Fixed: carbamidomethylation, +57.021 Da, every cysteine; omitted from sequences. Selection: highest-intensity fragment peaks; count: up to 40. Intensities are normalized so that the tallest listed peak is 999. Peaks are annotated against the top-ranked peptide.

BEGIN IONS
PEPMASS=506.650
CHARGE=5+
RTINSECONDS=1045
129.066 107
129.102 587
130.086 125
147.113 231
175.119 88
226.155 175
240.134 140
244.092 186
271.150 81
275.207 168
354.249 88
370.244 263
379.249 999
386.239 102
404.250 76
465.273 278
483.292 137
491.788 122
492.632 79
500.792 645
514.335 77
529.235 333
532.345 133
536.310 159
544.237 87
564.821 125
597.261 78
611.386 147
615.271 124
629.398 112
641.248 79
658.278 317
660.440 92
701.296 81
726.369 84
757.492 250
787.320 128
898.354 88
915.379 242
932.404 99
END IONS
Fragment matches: 129.066 (internal-GA) | 129.102 (y1-H2O+) | 130.086 (y1-NH3+) | 147.113 (y1+) | 226.155 (internal-PK) | 244.092 (internal-EGG) | 271.150 (b2+) | 275.207 (y2+) | 354.249 (internal-PKK) | 370.244 (y6-H2O++) | 379.249 (y6++) | 386.239 (y3-H2O+) | 404.250 (y3+) | 465.273 (y8++) | 483.292 (internal-PKKE) | 491.788 (y9-H2O++) | 500.792 (y9++) | 514.335 (y4-H2O+) | 529.235 (b4+) | 532.345 (y4+) | 536.310 (y10++) | 544.237 (internal-REEE) | 564.821 (y11++) | 611.386 (internal-PKKEK) | 615.271 (b10++) | 641.248 (b5-NH3+) | 658.278 (b5+) | 660.440 (y5+) | 701.296 (b12++) | 757.492 (y6+) | 787.320 (b6+) | 898.354 (b7-NH3+) | 915.379 (b7+)
Peptide: [Carbamyl]-AREEEEQKEGGDGAAGDPKKEKK (almost certain)
Elemental formula: C102H169N33O42; Intensity explained: 91%; Bond coverage: 16 of 22

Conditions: The sample originates from Homo sapiens. The sample: clinical group: histologically normal; time: fetal; material: liver; extract: basic reversed-phase peptide fractionation; method: basic reversed-phase fractionation, LTQ Orbitrap Elite; fraction: 27. Peptides were generated by digestion with trypsin. Dissociation method: HCD.